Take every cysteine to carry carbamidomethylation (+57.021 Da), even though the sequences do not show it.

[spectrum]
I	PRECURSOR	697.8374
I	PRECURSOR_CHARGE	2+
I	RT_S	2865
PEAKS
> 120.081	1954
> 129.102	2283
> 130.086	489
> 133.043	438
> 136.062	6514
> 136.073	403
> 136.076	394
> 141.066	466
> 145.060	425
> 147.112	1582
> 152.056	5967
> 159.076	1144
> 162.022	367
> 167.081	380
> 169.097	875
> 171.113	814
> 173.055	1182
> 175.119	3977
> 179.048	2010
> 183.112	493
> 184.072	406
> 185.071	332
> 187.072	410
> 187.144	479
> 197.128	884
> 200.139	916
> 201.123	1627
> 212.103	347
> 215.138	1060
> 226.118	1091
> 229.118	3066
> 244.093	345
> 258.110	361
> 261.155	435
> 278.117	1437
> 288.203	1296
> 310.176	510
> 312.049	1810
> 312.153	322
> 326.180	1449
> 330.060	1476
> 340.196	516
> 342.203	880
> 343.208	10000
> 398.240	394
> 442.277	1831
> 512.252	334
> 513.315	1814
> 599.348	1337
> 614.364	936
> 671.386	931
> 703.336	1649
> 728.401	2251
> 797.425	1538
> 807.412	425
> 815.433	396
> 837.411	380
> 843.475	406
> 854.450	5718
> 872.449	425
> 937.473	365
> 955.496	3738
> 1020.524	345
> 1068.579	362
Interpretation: LDLTGS(ph)GGTAVPAR
Confidence: moderate, 80%
Other possibilities: LDLT(ph)GSGGTAVPAR (very weak, 20%)
The doubt is over which residue is modified.
Protein: Heat shock 70 kDa protein 12A (Hspa12a, Q8K0U4); Location: 626-639; Species: Mus musculus
Assigned peaks, assuming the first: 175.119 = y1, 343.208 = y3, 442.277 = y4, 513.315 = y5, 614.364 = y6, 671.386 = y7, 728.401 = y8, 229.118 = b2, 342.203 = b3, 326.180 = y3-NH3, 797.425 = y9-H3PO4, 854.450 = y10-H3PO4, 955.496 = y11-H3PO4, 1068.579 = y12-H3PO4, 201.123 = a2, 141.066 = TG-H2O internal, 159.076 = TG internal, 169.097 = PA internal, 171.113 = AV internal, 187.144 = LT-CO internal, 197.128 = VP internal, 215.138 = LT internal

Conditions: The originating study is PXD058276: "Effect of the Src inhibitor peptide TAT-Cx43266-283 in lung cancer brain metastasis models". The sample was sourced from Mus musculus. Lysis in 8 M urea/HEPES with phosphatase inhibitors, reduction with DTT, alkylation with iodoacetamide, immobilized trypsin digestion, AssayMAP Bravo desalting and TiO2 phosphopeptide enrichment; LC-MS/MS on a Q Exactive. Sample conditions: extract: phosphopeptides (titanium dioxide enrichment). Enzyme used for proteolysis: trypsin. Acquired on Q Exactive.